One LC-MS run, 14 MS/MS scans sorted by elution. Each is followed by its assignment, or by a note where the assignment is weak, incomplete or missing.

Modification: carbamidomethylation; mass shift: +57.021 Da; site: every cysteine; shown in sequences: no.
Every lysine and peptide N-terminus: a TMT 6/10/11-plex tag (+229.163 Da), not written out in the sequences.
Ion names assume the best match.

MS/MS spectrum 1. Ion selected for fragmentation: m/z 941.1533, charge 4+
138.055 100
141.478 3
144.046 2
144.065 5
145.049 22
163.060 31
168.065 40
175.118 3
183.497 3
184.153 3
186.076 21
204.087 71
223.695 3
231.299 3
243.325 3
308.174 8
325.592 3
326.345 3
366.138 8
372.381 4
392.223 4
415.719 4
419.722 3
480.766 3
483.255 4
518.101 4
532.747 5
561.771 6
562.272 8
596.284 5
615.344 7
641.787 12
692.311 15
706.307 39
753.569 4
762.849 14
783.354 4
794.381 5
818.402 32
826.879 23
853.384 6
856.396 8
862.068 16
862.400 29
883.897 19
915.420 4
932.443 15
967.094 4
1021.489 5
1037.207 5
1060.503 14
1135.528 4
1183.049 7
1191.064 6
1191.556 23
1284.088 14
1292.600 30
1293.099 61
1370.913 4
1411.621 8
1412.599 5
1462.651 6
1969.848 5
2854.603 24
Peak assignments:
| m/z | ion |
|---|---|
| 138.055 | HexNAc fragment |
| 144.065 | HexNAc fragment |
| 168.065 | HexNAc-2H2O |
| 175.118 | y1 |
| 186.076 | HexNAc-H2O |
| 204.087 | HexNAc |
| 308.174 | b3²⁺ |
| 366.138 | HexHexNAc |
| 415.719 | b6²⁺ |
| 561.771 | b8²⁺ |
| 562.272 | b8²⁺ iso1 |
| 615.344 | b3 |
| 641.787 | b9²⁺ |
| 706.307 | b10²⁺ |
| 762.849 | b11²⁺ |
| 794.381 | Y0³⁺ |
| 826.879 | b12²⁺ |
| 862.068 | Y1³⁺ |
| 862.400 | Y1³⁺ iso1 |
| 883.897 | b13²⁺ |
| 1191.064 | Y0²⁺ |
| 1191.556 | Y0²⁺ iso1 |
| 1292.600 | Y1²⁺ |
| 1293.099 | Y1²⁺ iso1 |
| 1411.621 | b10 |
Best candidate: RNDAGSYECEIQNPASAN[Glycan:HexNAc2Hex6]R picked at isotope +2
Posterior probability: 90%
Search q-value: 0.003; Protein: Cell adhesion molecule CEACAM6 (CEACAM6, P40199)

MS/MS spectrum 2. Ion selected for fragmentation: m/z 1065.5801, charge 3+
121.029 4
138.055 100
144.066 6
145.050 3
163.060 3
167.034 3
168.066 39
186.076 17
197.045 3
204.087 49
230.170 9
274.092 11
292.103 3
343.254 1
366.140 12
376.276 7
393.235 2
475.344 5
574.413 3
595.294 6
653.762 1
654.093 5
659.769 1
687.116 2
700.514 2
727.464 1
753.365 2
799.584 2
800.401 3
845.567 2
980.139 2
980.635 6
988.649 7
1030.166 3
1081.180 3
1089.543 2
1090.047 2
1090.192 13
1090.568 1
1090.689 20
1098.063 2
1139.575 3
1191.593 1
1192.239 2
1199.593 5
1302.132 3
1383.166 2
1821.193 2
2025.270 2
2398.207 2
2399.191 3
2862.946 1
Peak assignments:
| m/z | ion |
|---|---|
| 138.055 | HexNAc fragment |
| 144.066 | HexNAc fragment |
| 168.066 | HexNAc-2H2O |
| 186.076 | HexNAc-H2O |
| 204.087 | HexNAc |
| 230.170 | cleaved tag |
| 343.254 | b1 |
| 366.140 | HexHexNAc |
| 376.276 | y1 |
| 475.344 | y2 |
| 574.413 | y3 |
| 700.514 | b2 |
| 799.584 | b3 |
| 845.567 | y6 |
| 988.649 | Y0²⁺ |
| 1090.192 | Y1²⁺ |
| 1090.689 | Y1²⁺ iso1 |
Best candidate: IKVFANGTLVVK plus an N-glycan near 1216 Da; its composition is open, taking the precursor as the M+2 isotope peak
Posterior probability: 90%

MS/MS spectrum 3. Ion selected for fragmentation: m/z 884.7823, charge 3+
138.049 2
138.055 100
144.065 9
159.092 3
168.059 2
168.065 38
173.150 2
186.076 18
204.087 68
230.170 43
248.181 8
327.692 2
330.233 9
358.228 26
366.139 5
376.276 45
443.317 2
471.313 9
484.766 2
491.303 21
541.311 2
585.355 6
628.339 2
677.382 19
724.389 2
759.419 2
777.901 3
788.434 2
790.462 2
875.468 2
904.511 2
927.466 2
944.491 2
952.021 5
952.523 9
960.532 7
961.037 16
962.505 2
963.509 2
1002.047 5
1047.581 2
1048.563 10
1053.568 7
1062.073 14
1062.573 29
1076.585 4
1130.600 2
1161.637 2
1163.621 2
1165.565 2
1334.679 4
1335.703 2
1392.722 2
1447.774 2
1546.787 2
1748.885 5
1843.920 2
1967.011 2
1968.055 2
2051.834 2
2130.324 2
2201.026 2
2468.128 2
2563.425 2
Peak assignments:
| m/z | ion |
|---|---|
| 138.055 | HexNAc fragment |
| 144.065 | HexNAc fragment |
| 159.092 | imm. W |
| 168.065 | HexNAc-2H2O |
| 186.076 | HexNAc-H2O |
| 204.087 | HexNAc |
| 230.170 | cleaved tag |
| 330.233 | a1 |
| 358.228 | b1 |
| 366.139 | HexHexNAc |
| 376.276 | y1 |
| 443.317 | a2 |
| 471.313 | b2 |
| 491.303 | y2 |
| 585.355 | b3 |
| 677.382 | y3 |
| 759.419 | b5 |
| 790.462 | y4 |
| 904.511 | y5 |
| 960.532 | Y0²⁺ |
| 961.037 | Y0²⁺ iso1 |
| 1048.563 | y7 |
| 1062.073 | Y1²⁺ |
| 1062.573 | Y1²⁺ iso1 |
| 1130.600 | b9 |
| 1161.637 | y8 |
| 1163.621 | Y2²⁺ |
| 1335.703 | y10 |
Best candidate: QIN[Glycan:HexNAc2Hex2]SSISGNLWDK picked at isotope +2
Posterior probability: 90%
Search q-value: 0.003; Protein: Di-N-acetylchitobiase (CTBS, Q01459)

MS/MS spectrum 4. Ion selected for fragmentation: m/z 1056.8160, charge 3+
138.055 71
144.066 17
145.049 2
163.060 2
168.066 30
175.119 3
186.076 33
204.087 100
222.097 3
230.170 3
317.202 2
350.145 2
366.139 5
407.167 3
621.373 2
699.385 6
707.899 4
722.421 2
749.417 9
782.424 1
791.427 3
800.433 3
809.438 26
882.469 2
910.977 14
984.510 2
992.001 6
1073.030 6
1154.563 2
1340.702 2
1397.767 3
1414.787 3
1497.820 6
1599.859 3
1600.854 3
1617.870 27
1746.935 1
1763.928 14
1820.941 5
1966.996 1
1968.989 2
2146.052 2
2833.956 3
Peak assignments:
| m/z | ion |
|---|---|
| 138.055 | HexNAc fragment |
| 144.066 | HexNAc fragment |
| 168.066 | HexNAc-2H2O |
| 175.119 | y1 |
| 186.076 | HexNAc-H2O |
| 204.087 | HexNAc |
| 230.170 | cleaved tag |
| 317.202 | b1 |
| 366.139 | HexHexNAc |
| 621.373 | y5 |
| 707.899 | Y0²⁺ |
| 722.421 | y6 |
| 809.438 | Y1²⁺ |
| 882.469 | Y1+Fuc²⁺ |
| 910.977 | Y2²⁺ |
| 992.001 | Y3²⁺ |
| 1073.030 | Y4²⁺ |
| 1414.787 | Y0 |
| 1617.870 | Y1 |
| 1763.928 | Y1+Fuc |
| 1820.941 | Y2 |
| 1966.996 | Y2+Fuc |
Best candidate: SYNVTSVLFR with an N-glycan of about 1753 Da, composition not settled, taking the precursor as the M+1 isotope peak
Posterior probability: 90%

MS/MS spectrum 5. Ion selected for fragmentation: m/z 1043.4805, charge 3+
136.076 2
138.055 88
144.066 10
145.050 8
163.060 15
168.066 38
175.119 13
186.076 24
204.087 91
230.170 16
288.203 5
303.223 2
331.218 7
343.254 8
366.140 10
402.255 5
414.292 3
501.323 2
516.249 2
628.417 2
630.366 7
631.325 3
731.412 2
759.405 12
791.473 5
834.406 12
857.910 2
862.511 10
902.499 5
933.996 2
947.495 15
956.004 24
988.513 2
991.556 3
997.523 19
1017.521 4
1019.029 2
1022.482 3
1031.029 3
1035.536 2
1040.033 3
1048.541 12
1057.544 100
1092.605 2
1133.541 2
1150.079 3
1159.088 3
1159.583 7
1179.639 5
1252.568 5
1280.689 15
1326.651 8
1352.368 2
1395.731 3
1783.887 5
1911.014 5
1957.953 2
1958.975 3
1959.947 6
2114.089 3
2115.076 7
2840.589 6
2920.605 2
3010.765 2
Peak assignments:
| m/z | ion |
|---|---|
| 136.076 | imm. Y |
| 138.055 | HexNAc fragment |
| 144.066 | HexNAc fragment |
| 168.066 | HexNAc-2H2O |
| 175.119 | y1 |
| 186.076 | HexNAc-H2O |
| 204.087 | HexNAc |
| 230.170 | cleaved tag |
| 288.203 | y2 |
| 303.223 | a1 |
| 331.218 | b1 |
| 366.140 | HexHexNAc |
| 402.255 | b2 |
| 628.417 | y5 |
| 631.325 | b4 |
| 791.473 | y6 |
| 862.511 | y7 |
| 956.004 | Y0²⁺ |
| 991.556 | y8 |
| 1057.544 | Y1²⁺ |
| 1092.605 | y9 |
| 1159.088 | Y2²⁺ |
| 1159.583 | Y2²⁺ iso1 |
| 1179.639 | y10 |
| 1280.689 | y11 |
| 1911.014 | Y0 |
| 2114.089 | Y1 |
| 2115.076 | Y1 iso1 |
Best candidate: TAN[Glycan:HexNAc2Hex5]DTSTEAYNLLLR picked at isotope +1
Posterior probability: 90%
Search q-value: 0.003; Protein: Laminin subunit gamma-1 (LAMC1, P11047)

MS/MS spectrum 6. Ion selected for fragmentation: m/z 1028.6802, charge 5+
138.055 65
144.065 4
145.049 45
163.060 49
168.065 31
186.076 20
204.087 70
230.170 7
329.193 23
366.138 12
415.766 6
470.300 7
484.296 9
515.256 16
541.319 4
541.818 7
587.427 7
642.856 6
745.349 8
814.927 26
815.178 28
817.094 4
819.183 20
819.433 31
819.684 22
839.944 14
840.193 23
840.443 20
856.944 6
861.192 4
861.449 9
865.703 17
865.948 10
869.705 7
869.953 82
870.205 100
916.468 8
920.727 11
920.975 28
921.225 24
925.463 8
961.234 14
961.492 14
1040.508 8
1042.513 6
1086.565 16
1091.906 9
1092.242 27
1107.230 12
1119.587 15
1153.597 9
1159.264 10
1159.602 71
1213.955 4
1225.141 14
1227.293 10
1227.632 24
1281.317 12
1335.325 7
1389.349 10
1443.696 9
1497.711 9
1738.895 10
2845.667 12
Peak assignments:
| m/z | ion |
|---|---|
| 138.055 | HexNAc fragment |
| 144.065 | HexNAc fragment |
| 168.065 | HexNAc-2H2O |
| 186.076 | HexNAc-H2O |
| 204.087 | HexNAc |
| 230.170 | cleaved tag |
| 329.193 | y3 |
| 366.138 | HexHexNAc |
| 415.766 | b3²⁺ |
| 484.296 | b4²⁺ |
| 515.256 | y5 |
| 541.319 | b5²⁺ |
| 541.818 | b5²⁺ iso1 |
| 587.427 | b1 |
| 745.349 | y7 |
| 819.183 | Y0⁴⁺ |
| 819.433 | Y0⁴⁺ iso1 |
| 819.684 | Y0⁴⁺ iso2 |
| 869.953 | Y1⁴⁺ |
| 870.205 | Y1⁴⁺ iso1 |
| 920.727 | Y2⁴⁺ |
| 920.975 | Y2⁴⁺ iso1 |
| 921.225 | Y2⁴⁺ iso2 |
| 925.463 | y16²⁺ |
| 961.234 | Y3⁴⁺ |
| 961.492 | Y3⁴⁺ iso1 |
| 1040.508 | y18²⁺ |
| 1091.906 | Y0³⁺ |
| 1092.242 | Y0³⁺ iso1 |
| 1159.602 | Y1³⁺ |
| 1227.293 | Y2³⁺ |
| 1227.632 | Y2³⁺ iso1 |
| 1281.317 | Y3³⁺ |
| 1335.325 | Y4³⁺ |
| 1389.349 | Y5³⁺ |
| 1738.895 | Y1²⁺ |
Best candidate: KWGHN[Glycan:HexNAc2Hex9]ITEFQQRFDGILTEGEGPR picked at isotope +1
Posterior probability: 90%
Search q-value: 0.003; Protein: ERO1-like protein alpha (ERO1A, Q96HE7)

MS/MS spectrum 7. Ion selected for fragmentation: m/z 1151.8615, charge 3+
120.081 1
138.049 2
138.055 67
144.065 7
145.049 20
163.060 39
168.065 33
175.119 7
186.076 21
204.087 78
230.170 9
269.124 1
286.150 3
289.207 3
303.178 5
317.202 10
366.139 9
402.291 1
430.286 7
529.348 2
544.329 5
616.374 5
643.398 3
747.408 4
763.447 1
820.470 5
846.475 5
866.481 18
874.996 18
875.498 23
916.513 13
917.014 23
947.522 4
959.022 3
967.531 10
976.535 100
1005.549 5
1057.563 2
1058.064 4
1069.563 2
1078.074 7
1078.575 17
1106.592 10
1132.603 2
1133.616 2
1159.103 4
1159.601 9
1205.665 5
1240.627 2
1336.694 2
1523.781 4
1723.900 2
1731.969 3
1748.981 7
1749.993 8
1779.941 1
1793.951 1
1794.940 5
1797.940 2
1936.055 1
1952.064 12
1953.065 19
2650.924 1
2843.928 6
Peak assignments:
| m/z | ion |
|---|---|
| 120.081 | imm. F |
| 138.055 | HexNAc fragment |
| 144.065 | HexNAc fragment |
| 168.065 | HexNAc-2H2O |
| 175.119 | y1 |
| 186.076 | HexNAc-H2O |
| 204.087 | HexNAc |
| 230.170 | cleaved tag |
| 286.150 | y2-NH3 |
| 289.207 | a1 |
| 303.178 | y2 |
| 317.202 | b1 |
| 366.139 | HexHexNAc |
| 402.291 | a2 |
| 430.286 | b2 |
| 529.348 | y4 |
| 544.329 | b3 |
| 616.374 | y5 |
| 643.398 | b4 |
| 763.447 | y6 |
| 820.470 | y7 |
| 874.996 | Y0²⁺ |
| 875.498 | Y0²⁺ iso1 |
| 976.535 | Y1²⁺ |
| 1005.549 | y9 |
| 1078.074 | Y2²⁺ |
| 1078.575 | Y2²⁺ iso1 |
| 1106.592 | y10 |
| 1133.616 | b9 |
| 1159.103 | Y3²⁺ |
| 1159.601 | Y3²⁺ iso1 |
| 1205.665 | y11 |
| 1748.981 | Y0 |
| 1749.993 | Y0 iso1 |
| 1952.064 | Y1 |
| 1953.065 | Y1 iso1 |
Best candidate: SIN[Glycan:HexNAc2Hex8]VTGQGFSLIQR picked at isotope +2
Posterior probability: 90%
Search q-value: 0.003; Protein: Plexin-B2 (PLXNB2, O15031)

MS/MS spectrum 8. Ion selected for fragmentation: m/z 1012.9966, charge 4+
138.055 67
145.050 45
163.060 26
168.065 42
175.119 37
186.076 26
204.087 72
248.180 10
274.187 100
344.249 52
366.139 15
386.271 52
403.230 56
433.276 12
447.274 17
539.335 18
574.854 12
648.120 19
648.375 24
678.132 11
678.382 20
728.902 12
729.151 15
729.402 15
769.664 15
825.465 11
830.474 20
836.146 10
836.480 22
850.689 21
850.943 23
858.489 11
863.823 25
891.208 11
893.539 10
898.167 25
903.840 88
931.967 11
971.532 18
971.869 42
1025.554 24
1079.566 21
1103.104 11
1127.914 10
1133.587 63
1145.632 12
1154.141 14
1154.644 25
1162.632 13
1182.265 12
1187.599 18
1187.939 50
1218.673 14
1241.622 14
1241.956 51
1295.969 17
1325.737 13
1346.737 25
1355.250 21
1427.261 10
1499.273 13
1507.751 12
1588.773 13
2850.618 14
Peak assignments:
| m/z | ion |
|---|---|
| 138.055 | HexNAc fragment |
| 168.065 | HexNAc-2H2O |
| 175.119 | y1 |
| 186.076 | HexNAc-H2O |
| 204.087 | HexNAc |
| 274.187 | y2 |
| 366.139 | HexHexNAc |
| 386.271 | b1 |
| 403.230 | y3 |
| 447.274 | b6²⁺ |
| 539.335 | b8²⁺ |
| 574.854 | b9²⁺ |
| 678.132 | Y1⁴⁺ |
| 678.382 | Y1⁴⁺ iso1 |
| 728.902 | Y2⁴⁺ |
| 729.151 | Y2⁴⁺ iso1 |
| 729.402 | Y2⁴⁺ iso2 |
| 836.146 | Y0³⁺ |
| 836.480 | Y0³⁺ iso1 |
| 893.539 | b6 |
| 903.840 | Y1³⁺ |
| 971.532 | Y2³⁺ |
| 971.869 | Y2³⁺ iso1 |
| 1025.554 | Y3³⁺ |
| 1079.566 | Y4³⁺ |
| 1133.587 | Y5³⁺ |
| 1355.250 | Y1²⁺ |
Best candidate: RPPLAELAALN[Glycan:HexNAc2Hex7]LSGSRLDEVR picked at isotope +2
Posterior probability: 90%
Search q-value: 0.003; Protein: Trophoblast glycoprotein (TPBG, Q13641)

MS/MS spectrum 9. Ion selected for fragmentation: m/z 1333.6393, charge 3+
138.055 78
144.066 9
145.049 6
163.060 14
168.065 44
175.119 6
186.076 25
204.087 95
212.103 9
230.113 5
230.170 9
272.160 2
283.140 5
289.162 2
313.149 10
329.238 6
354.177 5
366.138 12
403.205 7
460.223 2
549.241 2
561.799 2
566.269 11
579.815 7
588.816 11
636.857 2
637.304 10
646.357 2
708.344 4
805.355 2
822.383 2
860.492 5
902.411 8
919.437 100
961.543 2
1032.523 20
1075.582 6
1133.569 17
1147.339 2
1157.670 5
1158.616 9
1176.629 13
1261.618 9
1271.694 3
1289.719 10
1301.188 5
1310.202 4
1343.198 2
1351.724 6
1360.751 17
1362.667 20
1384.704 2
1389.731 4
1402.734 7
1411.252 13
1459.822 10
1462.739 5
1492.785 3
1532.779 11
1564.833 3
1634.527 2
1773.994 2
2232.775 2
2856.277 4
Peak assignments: none
Best candidate: no reliable match

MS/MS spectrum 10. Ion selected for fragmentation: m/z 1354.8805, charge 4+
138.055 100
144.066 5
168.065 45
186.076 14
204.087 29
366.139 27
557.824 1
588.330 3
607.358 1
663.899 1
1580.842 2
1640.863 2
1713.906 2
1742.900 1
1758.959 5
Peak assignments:
| m/z | ion |
|---|---|
| 138.055 | HexNAc fragment |
| 144.066 | HexNAc fragment |
| 168.065 | HexNAc-2H2O |
| 186.076 | HexNAc-H2O |
| 204.087 | HexNAc |
| 366.139 | HexHexNAc |
| 557.824 | b8²⁺ |
| 588.330 | b3 |
| 607.358 | b9²⁺ |
| 663.899 | b10²⁺ |
| 1640.863 | Y1²⁺ |
| 1713.906 | Y1+Fuc²⁺ |
| 1758.959 | b14 |
Best candidate: RSDSVILNVLYGPDAPTISPLN[Glycan:HexNAc6Hex6Fuc1]TSYR picked at isotope +2
Posterior probability: 90%
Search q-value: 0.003; Protein: Cell adhesion molecule CEACAM5 (CEACAM5, P06731)

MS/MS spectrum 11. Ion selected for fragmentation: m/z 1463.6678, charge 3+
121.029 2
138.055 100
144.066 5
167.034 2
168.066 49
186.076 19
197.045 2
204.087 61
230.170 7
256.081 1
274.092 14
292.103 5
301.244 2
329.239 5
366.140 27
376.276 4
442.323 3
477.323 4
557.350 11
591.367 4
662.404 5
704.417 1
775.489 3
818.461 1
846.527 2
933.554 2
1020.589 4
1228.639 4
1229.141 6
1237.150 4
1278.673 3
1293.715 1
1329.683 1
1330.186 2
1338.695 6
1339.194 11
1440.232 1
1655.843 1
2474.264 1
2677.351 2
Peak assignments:
| m/z | ion |
|---|---|
| 138.055 | HexNAc fragment |
| 144.066 | HexNAc fragment |
| 168.066 | HexNAc-2H2O |
| 186.076 | HexNAc-H2O |
| 204.087 | HexNAc |
| 230.170 | cleaved tag |
| 274.092 | NeuAc-H2O |
| 292.103 | NeuAc |
| 301.244 | a1 |
| 329.239 | b1 |
| 366.140 | HexHexNAc |
| 376.276 | y1 |
| 442.323 | b2 |
| 477.323 | y2 |
| 557.350 | b3 |
| 591.367 | y3 |
| 662.404 | y4 |
| 704.417 | b4 |
| 775.489 | y5 |
| 818.461 | b5 |
| 846.527 | y6 |
| 933.554 | y7 |
| 1020.589 | y8 |
| 1237.150 | Y0²⁺ |
| 1293.715 | y11 |
| 1338.695 | Y1²⁺ |
| 1339.194 | Y1²⁺ iso1 |
| 1440.232 | Y2²⁺ |
| 1655.843 | y14 |
Best candidate: VIDFN[Glycan:HexNAc4Hex5NeuAc1]CTTSSVSSALANTK picked at isotope +2
Posterior probability: 90%
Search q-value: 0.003; Protein: Histidine-rich glycoprotein (HRG, P04196)

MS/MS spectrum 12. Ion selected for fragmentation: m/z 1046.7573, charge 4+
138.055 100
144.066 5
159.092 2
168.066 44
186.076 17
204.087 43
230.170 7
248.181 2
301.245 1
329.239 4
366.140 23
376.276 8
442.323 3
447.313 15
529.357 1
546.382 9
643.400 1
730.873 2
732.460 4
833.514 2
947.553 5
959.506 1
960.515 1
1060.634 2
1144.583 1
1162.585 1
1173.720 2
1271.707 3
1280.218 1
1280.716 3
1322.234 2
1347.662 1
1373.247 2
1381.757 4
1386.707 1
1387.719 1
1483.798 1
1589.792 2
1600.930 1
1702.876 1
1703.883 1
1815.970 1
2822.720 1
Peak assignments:
| m/z | ion |
|---|---|
| 138.055 | HexNAc fragment |
| 144.066 | HexNAc fragment |
| 159.092 | imm. W |
| 168.066 | HexNAc-2H2O |
| 186.076 | HexNAc-H2O |
| 204.087 | HexNAc |
| 230.170 | cleaved tag |
| 301.245 | a1 |
| 329.239 | b1 |
| 366.140 | HexHexNAc |
| 376.276 | y1 |
| 442.323 | b2 |
| 447.313 | y2 |
| 529.357 | b3 |
| 546.382 | y3 |
| 643.400 | b4 |
| 732.460 | y4 |
| 833.514 | y5 |
| 947.553 | y6 |
| 959.506 | b7 |
| 960.515 | b7 iso1 |
| 1060.634 | y7 |
| 1144.583 | b9 |
| 1173.720 | y8 |
| 1280.218 | Y0²⁺ |
| 1280.716 | Y0²⁺ iso1 |
| 1381.757 | Y1²⁺ |
| 1386.707 | b11 |
| 1387.719 | b11 iso1 |
| 1600.930 | y12 |
Best candidate: VLSN[Glycan:HexNAc4Hex5]NSDANLELINTWVAK picked at isotope +2
Posterior probability: 90%
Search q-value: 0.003; Protein: Plasma protease C1 inhibitor (SERPING1, P05155)

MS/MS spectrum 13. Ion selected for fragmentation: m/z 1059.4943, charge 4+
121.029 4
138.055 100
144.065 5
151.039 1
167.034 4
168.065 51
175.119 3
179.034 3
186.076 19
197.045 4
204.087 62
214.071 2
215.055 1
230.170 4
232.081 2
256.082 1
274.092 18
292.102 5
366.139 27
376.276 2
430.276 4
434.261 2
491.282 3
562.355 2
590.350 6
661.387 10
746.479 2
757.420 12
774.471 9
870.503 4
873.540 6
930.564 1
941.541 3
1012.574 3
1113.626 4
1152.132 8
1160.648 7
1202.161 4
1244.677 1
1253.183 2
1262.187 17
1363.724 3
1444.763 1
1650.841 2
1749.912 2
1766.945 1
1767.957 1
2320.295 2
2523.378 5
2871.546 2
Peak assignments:
| m/z | ion |
|---|---|
| 138.055 | HexNAc fragment |
| 144.065 | HexNAc fragment |
| 168.065 | HexNAc-2H2O |
| 175.119 | y1 |
| 186.076 | HexNAc-H2O |
| 204.087 | HexNAc |
| 230.170 | cleaved tag |
| 274.092 | NeuAc-H2O |
| 292.102 | NeuAc |
| 366.139 | HexHexNAc |
| 430.276 | y4 |
| 434.261 | b2 |
| 491.282 | b3 |
| 562.355 | a4 |
| 590.350 | b4 |
| 661.387 | b5 |
| 746.479 | a6 |
| 757.420 | y7 |
| 774.471 | b6 |
| 870.503 | y8 |
| 873.540 | b7 |
| 930.564 | b8 |
| 941.541 | y9 |
| 1012.574 | y10 |
| 1113.626 | y11 |
| 1160.648 | Y0²⁺ |
| 1262.187 | Y1²⁺ |
| 1363.724 | Y2²⁺ |
| 1444.763 | Y3²⁺ |
| 2320.295 | Y0 |
| 2523.378 | Y1 |
Best candidate: GFGVAIVGN[Glycan:HexNAc4Hex5NeuAc1]YTAALPTEAALR picked at isotope +1
Posterior probability: 90%
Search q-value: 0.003; Protein: N-acetylmuramoyl-L-alanine amidase (PGLYRP2, Q96PD5)

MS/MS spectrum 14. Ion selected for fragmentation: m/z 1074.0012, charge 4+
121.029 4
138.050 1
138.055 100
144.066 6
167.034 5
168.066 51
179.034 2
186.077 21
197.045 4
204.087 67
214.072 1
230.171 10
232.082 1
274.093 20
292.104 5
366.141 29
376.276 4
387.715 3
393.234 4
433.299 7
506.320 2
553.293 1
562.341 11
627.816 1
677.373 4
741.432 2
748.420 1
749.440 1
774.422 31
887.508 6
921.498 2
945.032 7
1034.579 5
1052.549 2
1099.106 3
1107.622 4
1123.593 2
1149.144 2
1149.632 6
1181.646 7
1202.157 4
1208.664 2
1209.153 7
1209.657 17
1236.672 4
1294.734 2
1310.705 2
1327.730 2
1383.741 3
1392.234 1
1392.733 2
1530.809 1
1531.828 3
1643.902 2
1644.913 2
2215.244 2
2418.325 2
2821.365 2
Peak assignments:
| m/z | ion |
|---|---|
| 138.055 | HexNAc fragment |
| 144.066 | HexNAc fragment |
| 168.066 | HexNAc-2H2O |
| 186.077 | HexNAc-H2O |
| 204.087 | HexNAc |
| 230.171 | cleaved tag |
| 366.141 | HexHexNAc |
| 376.276 | y1 |
| 387.715 | y5²⁺ |
| 393.234 | b1 |
| 433.299 | y2 |
| 506.320 | b2 |
| 562.341 | y3 |
| 748.420 | b5 |
| 774.422 | y5 |
| 887.508 | y6 |
| 1034.579 | y7 |
| 1107.622 | Y0²⁺ |
| 1181.646 | y8 |
| 1209.153 | Y1²⁺ |
| 1209.657 | Y1²⁺ iso1 |
| 1294.734 | y9 |
| 1310.705 | b10-NH3 |
| 1327.730 | b10 |
| 1383.741 | Y2+Fuc²⁺ |
Best candidate: YLGNATAIFFLPDEGK plus an N-glycan near 2077 Da; its composition is open, taking the precursor as the M+2 isotope peak
Posterior probability: 90%

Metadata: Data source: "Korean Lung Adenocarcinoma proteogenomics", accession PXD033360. Origin (species): Homo sapiens. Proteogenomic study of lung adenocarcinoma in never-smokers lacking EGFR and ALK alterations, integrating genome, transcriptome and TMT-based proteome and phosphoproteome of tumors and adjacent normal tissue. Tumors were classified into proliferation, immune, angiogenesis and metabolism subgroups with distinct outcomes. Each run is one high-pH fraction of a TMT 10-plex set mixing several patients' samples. Experimental condition: material: lung tissue; clinical group: never-smoker lung adenocarcinoma without EGFR or ALK alteration; extract: tryptic peptides, high-pH reversed-phase fraction, global proteome; fraction: 4. Cleaved with trypsin. MS instrument: Q Exactive | fragmentation: HCD.